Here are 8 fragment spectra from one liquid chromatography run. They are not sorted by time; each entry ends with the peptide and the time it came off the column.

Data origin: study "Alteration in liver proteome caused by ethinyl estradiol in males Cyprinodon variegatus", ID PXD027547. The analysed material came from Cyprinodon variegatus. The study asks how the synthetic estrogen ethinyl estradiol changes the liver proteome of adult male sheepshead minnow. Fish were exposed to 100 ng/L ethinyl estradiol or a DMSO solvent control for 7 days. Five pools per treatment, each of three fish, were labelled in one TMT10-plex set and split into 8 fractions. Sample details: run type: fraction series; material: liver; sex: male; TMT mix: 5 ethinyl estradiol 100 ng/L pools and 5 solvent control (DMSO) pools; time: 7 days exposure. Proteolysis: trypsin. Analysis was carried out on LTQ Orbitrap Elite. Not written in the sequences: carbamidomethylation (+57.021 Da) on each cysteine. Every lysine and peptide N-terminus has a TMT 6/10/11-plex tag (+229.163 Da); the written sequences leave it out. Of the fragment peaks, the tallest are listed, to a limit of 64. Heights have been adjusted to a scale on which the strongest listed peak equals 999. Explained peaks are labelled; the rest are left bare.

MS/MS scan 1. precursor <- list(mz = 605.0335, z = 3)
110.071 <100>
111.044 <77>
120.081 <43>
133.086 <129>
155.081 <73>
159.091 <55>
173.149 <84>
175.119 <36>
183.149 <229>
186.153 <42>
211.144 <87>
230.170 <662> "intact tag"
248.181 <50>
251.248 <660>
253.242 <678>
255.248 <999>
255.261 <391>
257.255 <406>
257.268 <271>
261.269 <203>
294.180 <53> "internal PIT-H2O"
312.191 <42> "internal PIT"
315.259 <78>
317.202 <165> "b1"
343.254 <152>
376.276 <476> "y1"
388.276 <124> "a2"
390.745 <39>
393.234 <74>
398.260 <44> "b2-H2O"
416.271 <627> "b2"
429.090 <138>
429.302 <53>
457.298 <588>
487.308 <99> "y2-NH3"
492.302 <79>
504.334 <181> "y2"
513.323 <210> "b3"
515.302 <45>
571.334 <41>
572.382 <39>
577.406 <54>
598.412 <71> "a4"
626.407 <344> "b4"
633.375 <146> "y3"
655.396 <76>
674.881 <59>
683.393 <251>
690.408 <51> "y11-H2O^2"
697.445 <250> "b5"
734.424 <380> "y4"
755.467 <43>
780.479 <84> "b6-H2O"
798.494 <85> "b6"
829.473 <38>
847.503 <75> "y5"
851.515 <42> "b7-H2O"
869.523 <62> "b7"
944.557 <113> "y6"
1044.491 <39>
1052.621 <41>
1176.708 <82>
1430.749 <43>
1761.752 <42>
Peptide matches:
#1 SVPLATAPITEQK | firm
Recorded at 108.3 min

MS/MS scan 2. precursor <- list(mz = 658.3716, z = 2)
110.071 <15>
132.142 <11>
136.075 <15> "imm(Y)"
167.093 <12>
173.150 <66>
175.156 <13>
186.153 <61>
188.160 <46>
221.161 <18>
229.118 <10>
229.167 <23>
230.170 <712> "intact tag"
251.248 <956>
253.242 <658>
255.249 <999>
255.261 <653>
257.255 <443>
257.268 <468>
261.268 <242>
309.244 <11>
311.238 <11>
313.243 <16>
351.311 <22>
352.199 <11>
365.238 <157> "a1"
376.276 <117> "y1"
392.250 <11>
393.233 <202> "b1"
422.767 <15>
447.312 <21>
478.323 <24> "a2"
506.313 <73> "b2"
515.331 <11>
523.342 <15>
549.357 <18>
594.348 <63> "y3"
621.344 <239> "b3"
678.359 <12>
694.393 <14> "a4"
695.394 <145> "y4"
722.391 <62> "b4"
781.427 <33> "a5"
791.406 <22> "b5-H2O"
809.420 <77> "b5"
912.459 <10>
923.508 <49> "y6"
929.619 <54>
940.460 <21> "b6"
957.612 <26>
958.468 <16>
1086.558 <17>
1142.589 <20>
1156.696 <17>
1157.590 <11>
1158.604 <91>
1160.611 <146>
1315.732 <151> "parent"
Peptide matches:
#1 YLDTSMK | firm
Recorded at 95.3 min

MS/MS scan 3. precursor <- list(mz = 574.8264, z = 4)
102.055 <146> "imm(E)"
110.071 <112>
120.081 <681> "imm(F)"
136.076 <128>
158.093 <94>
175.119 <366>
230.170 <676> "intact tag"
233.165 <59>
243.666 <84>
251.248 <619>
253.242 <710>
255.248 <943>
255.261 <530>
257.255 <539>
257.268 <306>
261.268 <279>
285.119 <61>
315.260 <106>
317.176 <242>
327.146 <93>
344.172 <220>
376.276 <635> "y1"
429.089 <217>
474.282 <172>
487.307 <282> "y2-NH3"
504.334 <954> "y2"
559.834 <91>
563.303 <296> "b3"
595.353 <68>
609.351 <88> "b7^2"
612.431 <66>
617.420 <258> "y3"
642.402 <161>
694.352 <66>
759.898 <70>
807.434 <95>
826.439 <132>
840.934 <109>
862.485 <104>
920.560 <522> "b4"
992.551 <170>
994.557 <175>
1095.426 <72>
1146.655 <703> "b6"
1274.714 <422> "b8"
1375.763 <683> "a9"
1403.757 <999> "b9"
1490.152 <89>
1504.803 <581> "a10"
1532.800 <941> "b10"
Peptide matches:
#1 FADKPEAGEEFIQK | firm
Recorded at 110.9 min

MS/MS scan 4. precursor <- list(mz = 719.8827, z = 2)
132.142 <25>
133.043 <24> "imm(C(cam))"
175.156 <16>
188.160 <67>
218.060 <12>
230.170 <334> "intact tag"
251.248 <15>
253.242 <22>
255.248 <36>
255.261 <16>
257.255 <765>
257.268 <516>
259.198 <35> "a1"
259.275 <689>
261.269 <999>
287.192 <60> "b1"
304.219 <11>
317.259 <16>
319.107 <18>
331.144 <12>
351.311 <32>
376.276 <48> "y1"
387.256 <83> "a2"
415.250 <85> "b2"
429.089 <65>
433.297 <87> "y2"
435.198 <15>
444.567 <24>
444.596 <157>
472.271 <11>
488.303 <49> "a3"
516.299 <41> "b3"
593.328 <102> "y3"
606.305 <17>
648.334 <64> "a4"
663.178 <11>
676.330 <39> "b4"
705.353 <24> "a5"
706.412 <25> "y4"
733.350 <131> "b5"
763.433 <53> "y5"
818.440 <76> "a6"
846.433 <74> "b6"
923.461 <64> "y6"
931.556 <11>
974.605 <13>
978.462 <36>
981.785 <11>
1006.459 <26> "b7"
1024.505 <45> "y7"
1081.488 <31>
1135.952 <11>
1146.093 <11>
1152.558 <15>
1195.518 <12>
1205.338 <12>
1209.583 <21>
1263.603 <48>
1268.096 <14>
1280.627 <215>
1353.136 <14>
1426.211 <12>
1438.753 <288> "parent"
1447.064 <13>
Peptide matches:
#1 GQTCGLCGK | firm
Recorded at 62.8 min

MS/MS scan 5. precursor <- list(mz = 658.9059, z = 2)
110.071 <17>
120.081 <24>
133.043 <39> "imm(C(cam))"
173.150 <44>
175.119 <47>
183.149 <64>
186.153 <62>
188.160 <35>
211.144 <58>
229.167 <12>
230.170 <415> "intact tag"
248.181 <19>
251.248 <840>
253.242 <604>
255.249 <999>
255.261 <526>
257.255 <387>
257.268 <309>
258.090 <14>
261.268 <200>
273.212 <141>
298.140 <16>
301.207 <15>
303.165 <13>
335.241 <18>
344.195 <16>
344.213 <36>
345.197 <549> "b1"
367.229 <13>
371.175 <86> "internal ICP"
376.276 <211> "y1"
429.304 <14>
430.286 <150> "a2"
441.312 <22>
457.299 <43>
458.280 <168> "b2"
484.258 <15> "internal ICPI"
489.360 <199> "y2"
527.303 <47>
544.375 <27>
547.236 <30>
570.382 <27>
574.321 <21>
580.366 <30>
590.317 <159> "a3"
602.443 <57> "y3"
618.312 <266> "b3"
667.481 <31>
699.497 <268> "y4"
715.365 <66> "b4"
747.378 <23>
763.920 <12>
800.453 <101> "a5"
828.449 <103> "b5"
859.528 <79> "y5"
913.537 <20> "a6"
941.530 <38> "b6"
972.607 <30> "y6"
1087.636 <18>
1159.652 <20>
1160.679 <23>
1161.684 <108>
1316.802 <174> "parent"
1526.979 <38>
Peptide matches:
#1 DICPILK | firm
Recorded at 109.6 min

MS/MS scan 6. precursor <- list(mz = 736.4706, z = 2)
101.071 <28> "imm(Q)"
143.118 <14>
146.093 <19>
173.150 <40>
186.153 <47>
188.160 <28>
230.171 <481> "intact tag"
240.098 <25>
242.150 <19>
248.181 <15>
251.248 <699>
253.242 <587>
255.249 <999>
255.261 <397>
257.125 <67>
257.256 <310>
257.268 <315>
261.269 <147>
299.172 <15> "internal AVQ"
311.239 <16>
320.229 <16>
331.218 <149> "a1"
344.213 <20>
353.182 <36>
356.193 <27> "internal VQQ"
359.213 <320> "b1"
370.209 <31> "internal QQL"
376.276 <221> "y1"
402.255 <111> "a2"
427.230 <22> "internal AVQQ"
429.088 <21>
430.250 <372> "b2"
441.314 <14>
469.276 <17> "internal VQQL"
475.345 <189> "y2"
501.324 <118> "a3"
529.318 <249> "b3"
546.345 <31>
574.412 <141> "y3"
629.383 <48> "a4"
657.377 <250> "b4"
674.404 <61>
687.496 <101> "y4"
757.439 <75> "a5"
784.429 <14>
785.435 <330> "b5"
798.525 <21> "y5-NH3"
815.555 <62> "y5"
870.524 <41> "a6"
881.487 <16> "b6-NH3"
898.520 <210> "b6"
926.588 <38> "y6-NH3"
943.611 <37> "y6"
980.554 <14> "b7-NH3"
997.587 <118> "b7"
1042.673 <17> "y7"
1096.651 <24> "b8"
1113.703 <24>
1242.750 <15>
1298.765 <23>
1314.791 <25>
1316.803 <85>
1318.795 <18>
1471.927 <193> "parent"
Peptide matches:
#1 EAVQQLVVK | firm
Recorded at 101.0 min

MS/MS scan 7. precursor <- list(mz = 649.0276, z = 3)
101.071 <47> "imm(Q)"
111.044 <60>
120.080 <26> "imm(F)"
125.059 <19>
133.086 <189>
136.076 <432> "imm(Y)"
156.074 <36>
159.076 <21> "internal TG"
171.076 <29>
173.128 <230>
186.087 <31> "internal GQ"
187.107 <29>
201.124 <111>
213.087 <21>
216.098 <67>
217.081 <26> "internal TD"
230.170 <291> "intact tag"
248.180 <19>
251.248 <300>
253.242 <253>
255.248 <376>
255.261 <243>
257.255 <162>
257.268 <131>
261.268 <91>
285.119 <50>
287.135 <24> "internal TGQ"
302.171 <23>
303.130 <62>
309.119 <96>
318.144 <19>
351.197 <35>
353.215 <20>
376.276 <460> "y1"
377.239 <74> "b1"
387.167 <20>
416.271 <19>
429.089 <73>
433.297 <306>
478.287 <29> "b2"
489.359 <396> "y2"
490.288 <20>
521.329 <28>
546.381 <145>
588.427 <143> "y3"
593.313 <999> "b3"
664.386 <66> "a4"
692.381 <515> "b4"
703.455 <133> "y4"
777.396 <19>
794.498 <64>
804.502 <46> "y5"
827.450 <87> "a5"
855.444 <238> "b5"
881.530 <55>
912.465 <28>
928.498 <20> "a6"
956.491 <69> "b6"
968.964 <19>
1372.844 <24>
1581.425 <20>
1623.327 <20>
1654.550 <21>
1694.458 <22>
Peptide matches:
#1 FTDVYTGQTDVLK | firm
Recorded at 131.1 min

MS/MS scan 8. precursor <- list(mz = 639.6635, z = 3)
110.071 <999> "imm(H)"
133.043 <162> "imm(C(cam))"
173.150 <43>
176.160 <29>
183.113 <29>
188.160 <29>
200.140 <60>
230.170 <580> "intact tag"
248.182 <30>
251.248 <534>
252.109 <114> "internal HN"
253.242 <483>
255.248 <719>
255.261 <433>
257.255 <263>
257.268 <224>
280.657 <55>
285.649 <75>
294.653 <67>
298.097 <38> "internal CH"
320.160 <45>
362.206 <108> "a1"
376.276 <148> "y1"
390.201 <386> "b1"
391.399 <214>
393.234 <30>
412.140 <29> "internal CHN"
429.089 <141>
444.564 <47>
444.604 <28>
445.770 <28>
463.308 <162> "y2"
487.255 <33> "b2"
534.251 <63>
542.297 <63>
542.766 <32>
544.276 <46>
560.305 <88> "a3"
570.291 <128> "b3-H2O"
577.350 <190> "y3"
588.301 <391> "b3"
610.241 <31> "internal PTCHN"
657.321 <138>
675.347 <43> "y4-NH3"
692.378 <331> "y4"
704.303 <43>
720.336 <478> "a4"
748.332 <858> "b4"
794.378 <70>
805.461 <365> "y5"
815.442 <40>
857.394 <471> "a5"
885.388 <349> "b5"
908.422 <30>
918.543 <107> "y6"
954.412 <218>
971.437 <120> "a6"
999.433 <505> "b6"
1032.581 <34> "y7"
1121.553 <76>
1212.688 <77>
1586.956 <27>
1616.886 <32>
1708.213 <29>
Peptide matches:
#1 CPTCHNILDNSK | firm
Recorded at 71.1 min